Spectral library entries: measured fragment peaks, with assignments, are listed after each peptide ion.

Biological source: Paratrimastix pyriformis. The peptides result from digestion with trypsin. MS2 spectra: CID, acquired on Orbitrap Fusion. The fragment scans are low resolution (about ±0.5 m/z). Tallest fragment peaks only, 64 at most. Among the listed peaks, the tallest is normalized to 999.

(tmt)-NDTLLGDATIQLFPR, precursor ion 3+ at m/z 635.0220
• picco 242.1: 16
• picco 272.2: 237 "y_2"
• picco 273.2: 33
• picco 343.3: 20
• picco 376.3: 28
• picco 387.1: 17
• picco 393.9: 49
• picco 419.2: 388 "y_3"
• picco 420.2: 109 "y_3 isotope"
• picco 422.3: 16
• picco 479.7: 29 "b_7++"
• picco 480.4: 17
• picco 515.5: 85 "b_8++"
• picco 532.3: 91 "y_4"
• picco 533.3: 40 "y_4 isotope"
• picco 536.3: 16
• picco 550.4: 22
• picco 552.0: 35
• picco 555.2: 18
• picco 556.7: 61
• picco 557.3: 45
• picco 559.3: 23 "y_10++"
• picco 560.2: 27 "b_3"
• picco 564.3: 19
• picco 565.9: 169 "b_9++"
• picco 599.3: 20
• picco 613.6: 562 "b_10-H2O++"
• picco 614.8: 29
• picco 615.8: 18
• picco 622.3: 63 "b_10++"
• picco 623.3: 204
• picco 626.2: 23
• picco 629.0: 19
• picco 660.4: 192 "y_5"
• picco 661.4: 67 "y_5 isotope"
• picco 670.6: 47
• picco 673.3: 96 "b_4"
• picco 674.4: 40 "b_4 isotope"
• picco 677.5: 42
• picco 686.6: 117 "b_11++"
• picco 714.2: 34
• picco 734.1: 33
• picco 743.2: 999 "b_12++"
• picco 755.6: 29
• picco 756.4: 15
• picco 773.4: 68 "y_6"
• picco 774.5: 51
• picco 786.4: 46 "b_5"
• picco 787.3: 17 "b_5 isotope"
• picco 808.0: 20
• picco 816.8: 424 "b_13++"
• picco 861.5: 32
• picco 865.3: 34
• picco 874.5: 55 "y_7"
• picco 875.5: 28 "y_7 isotope"
• picco 927.5: 27 "y_8-H2O"
• picco 958.5: 24 "b_7"
• picco 1029.5: 23 "b_8"
• picco 1112.6: 41 "b_9-H2O"
• picco 1113.7: 15 "b_9-H2O isotope"
• picco 1117.7: 22 "y_10"
• picco 1130.6: 26 "b_9"
• picco 1131.6: 15 "b_9 isotope"
• picco 1243.7: 16 "b_10"
Confidence: 99%